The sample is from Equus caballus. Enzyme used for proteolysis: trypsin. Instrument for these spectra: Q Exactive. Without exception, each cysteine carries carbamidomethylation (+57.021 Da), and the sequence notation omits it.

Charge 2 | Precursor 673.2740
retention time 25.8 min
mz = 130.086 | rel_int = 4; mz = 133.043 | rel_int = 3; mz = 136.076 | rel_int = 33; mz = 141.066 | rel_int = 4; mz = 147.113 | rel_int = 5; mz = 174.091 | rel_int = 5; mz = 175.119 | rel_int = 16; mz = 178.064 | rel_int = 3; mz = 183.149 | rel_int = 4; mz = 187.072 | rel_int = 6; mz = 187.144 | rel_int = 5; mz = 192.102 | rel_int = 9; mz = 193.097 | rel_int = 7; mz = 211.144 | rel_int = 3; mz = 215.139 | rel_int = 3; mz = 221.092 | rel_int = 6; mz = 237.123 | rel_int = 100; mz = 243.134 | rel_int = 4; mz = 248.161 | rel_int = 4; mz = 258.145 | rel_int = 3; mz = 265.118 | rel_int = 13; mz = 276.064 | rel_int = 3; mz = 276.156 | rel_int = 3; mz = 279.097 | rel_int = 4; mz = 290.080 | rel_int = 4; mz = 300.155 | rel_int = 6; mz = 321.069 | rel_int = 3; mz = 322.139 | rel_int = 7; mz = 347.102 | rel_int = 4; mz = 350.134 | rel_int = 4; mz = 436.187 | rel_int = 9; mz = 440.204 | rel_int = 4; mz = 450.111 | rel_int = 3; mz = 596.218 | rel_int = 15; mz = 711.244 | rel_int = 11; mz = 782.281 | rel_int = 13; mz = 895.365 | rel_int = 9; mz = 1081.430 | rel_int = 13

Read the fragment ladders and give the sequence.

At charge 2+, a precursor m/z of 673.2740 gives a neutral mass of 1344.533 Da.

y ladder, read from the C-terminal end, beginning with water plus a proton (19.018):
y1 147.113: +128.095 = K
y2 276.156: +129.043 = E
y3 436.187: +160.031 = C(+57.02)
y4 596.218: +160.031 = C(+57.02)
y5 711.244: +115.026 = D
y6 782.281: +71.037 = A
y7 895.365: +113.084 = L/I
y 1081.430: +186.065 = a gap consistent with W, or A + D, or E + G
Between the last y ion and the whole peptide (MH+): 264.11 = a gap consistent with T + Y

b series, reading in from the N-terminus, initial value a proton (1.007):
b2 265.118: +264.111 = a gap consistent with T + Y
b3 322.139: +57.021 = G

Given the precursor mass, the b ion at 322.139 and the y ion at 895.365 break bonds that are 129.04 apart: E

These steps get as far as [264.111 Da]GELADCCEK, leaving the gaps open. Leu and Ile weigh the same, so both are written L.

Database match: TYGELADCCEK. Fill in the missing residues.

TY weighs 264.111, for the gap of 264.111.
Its calculated mass is 1344.533 Da, and the precursor gives 1344.533.

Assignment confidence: 99%
Peak identities: y1-NH3 = 130.086 | Imm-C(cam) = 133.043 | Imm-Y = 136.076 | y1 = 147.113 | int(GE) = 187.072 | int(YG-CO) = 193.097 | int(EL-CO) = 215.139 | int(YG) = 221.092 | a2 = 237.123 | int(EL) = 243.134 | y2-H2O = 258.145 | b2 = 265.118 | int(DC) = 276.064 | y2 = 276.156 | int(CE) = 290.080 | int(GEL) = 300.155 | int(CC) = 321.069 | b3 = 322.139 | int(ADC) = 347.102 | int(YGE) = 350.134 | y3 = 436.187 | int(CCE) = 450.111 | y4 = 596.218 | y5 = 711.244 | y6 = 782.281 | y7 = 895.365 | y9 = 1081.430